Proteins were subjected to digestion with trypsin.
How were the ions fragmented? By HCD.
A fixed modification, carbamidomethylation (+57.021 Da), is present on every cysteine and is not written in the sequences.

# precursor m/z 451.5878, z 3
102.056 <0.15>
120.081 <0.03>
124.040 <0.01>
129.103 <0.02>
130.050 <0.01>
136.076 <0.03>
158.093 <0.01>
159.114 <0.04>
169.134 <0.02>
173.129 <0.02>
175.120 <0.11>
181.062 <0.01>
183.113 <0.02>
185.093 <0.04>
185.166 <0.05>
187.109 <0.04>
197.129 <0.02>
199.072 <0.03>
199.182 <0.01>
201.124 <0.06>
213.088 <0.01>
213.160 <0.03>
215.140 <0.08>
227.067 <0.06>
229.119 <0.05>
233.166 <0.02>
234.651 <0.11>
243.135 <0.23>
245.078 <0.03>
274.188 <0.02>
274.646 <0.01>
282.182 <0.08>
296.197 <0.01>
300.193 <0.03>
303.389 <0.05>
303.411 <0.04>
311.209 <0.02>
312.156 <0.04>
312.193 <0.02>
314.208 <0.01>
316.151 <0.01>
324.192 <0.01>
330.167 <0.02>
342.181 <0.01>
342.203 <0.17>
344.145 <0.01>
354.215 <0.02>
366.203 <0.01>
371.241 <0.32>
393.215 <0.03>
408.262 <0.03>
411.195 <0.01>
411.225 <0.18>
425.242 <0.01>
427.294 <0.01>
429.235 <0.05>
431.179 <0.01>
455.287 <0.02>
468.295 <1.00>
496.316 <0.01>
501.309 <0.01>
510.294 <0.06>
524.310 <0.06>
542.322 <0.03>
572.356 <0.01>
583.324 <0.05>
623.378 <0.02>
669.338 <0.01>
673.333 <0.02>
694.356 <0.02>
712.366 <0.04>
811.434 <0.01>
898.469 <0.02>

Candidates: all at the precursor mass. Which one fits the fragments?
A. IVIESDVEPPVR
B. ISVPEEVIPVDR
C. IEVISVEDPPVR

Pick C, IEVISVEDPPVR.

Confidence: very strong
What each peak is:
175.12 y1
274.19 y2
371.24 y3
468.30 y4
234.65 y4++
583.32 y5
712.37 y6
811.43 y7
898.47 y8
243.14 b2
342.20 b3
455.29 b4
542.32 b5
158.09 y1-NH3
354.22 y3-NH3
694.36 y6-H2O
324.19 b3-H2O
524.31 b5-H2O
623.38 b6-H2O
215.14 a2
314.21 a3
427.29 a4
159.11 int. SV-CO
169.13 int. PV-CO
173.13 int. IS-CO
183.11 int. IS-H2O
185.09 int. DP-CO
185.17 int. VI-CO
187.11 int. SV
197.13 int. PV
201.12 int. IS
213.09 int. DP
213.16 int. VI
227.07 int. ED-H2O
229.12 int. EV
245.08 int. ED
282.18 int. VIS-H2O
300.19 int. VIS
316.15 int. SVE
344.15 int. VED
429.24 int. EVIS
431.18 int. SVED
102.06 E immonium